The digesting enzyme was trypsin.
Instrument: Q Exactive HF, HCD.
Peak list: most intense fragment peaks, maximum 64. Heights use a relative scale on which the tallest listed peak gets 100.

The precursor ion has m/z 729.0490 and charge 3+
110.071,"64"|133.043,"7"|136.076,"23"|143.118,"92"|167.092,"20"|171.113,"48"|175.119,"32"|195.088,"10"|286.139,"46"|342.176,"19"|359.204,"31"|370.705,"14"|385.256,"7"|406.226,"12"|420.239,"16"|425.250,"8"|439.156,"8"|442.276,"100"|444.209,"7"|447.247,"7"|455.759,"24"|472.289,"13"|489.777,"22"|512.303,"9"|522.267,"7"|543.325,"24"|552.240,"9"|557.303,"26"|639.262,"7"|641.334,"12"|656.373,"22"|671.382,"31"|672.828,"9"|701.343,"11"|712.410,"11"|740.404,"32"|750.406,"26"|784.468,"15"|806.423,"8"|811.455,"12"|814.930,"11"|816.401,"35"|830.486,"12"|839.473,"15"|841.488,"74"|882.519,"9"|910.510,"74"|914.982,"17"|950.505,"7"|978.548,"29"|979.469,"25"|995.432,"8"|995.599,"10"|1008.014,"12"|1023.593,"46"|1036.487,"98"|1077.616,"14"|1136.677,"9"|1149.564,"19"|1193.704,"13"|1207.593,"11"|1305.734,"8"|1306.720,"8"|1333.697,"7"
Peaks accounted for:
175.12	y1 +R
359.20	y3 +PS
472.29	y4 +L
543.33	y5 +A
671.38	y6 +Q
784.47	y7 +L
841.49	y8 +G
978.55	y9 +H
489.78	y9^2
1077.62	y10 +V
1305.73	y12 +DI
750.41	y13^2 +H(+57.02)
814.93	y14^2 +E
914.98	y16^2 +SI
950.51	y17^2 +A
1008.01	y18^2 +D
171.11	b2 +GL
286.14	b3 +D
444.21	b5 +AS
1207.59	b11
672.83	b12^2 +H
701.34	b13^2 +G
342.18	y3-17
806.42	y14-17^2
143.12	a2
167.09	internal HG-28
195.09	internal HG
439.16	internal EH(+57.02)D
522.27	internal H(+57.02)DIV
552.24	internal IEH(+57.02)D
110.07	imm(H)
Top candidate: GLDASIEH(+57.02)DIVHGLQALPSR
Estimated probability: 85%
Also possible: none of these, probability 15%
Elemental formula: C94H153N29O31
Calculated monoisotopic mass: 2184.1287 Da
Error: -1.6 ppm
Intensity explained: 50%
Bonds covered: 16 of 19
Observed mass: 2184.125 Da